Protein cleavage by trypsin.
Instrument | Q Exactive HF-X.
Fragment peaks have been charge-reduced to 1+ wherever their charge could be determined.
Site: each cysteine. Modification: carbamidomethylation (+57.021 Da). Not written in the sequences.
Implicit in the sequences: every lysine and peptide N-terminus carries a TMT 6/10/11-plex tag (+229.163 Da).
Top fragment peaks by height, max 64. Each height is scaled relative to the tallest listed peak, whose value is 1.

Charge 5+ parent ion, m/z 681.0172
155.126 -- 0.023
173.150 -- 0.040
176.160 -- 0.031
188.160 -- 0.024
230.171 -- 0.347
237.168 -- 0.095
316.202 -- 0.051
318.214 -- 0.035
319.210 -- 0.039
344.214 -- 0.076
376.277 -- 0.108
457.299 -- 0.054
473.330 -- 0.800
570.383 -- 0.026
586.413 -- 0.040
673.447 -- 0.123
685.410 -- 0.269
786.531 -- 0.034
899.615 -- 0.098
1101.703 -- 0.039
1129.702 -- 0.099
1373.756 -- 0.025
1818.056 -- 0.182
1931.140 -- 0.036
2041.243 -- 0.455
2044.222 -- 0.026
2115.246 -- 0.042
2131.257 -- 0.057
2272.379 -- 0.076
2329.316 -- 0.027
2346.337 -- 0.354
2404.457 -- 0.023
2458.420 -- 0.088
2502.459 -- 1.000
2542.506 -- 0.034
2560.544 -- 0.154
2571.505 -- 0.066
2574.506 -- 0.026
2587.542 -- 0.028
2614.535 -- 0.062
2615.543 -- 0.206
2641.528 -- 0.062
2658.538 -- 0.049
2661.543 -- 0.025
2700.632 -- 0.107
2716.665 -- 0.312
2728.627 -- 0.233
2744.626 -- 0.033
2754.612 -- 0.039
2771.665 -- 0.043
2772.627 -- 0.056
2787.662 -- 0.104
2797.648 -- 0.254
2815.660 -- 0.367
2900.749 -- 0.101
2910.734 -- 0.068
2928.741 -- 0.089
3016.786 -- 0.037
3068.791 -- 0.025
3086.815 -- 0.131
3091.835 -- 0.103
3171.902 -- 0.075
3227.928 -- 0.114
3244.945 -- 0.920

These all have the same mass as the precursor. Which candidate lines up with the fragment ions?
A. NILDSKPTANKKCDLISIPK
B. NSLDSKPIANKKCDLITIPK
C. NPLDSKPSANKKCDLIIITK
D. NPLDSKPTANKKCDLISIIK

(A)

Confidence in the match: secure, 99%
Marked peaks:
m/z 2502.459: b14+
m/z 473.330: y2+
m/z 2815.660: b17+
m/z 230.171: intact tag
m/z 2716.665: y16+
m/z 685.410: b4+
m/z 2797.648: b17-H2O+
m/z 2728.627: b16+
m/z 2615.543: b15+
m/z 673.447: y4+
m/z 376.277: y1+
m/z 2700.632: a16+
m/z 2787.662: a17+
m/z 2900.749: a18+
m/z 1129.702: b6+
m/z 899.615: y6+
m/z 237.168: y2++
m/z 2928.741: b18+
m/z 344.214: b1+
m/z 2272.379: y14+
m/z 2910.734: b18-H2O+
m/z 457.299: b2+
m/z 586.413: y3+
m/z 1101.703: a6+
m/z 786.531: y5+
m/z 2587.542: a15+
m/z 570.383: b3+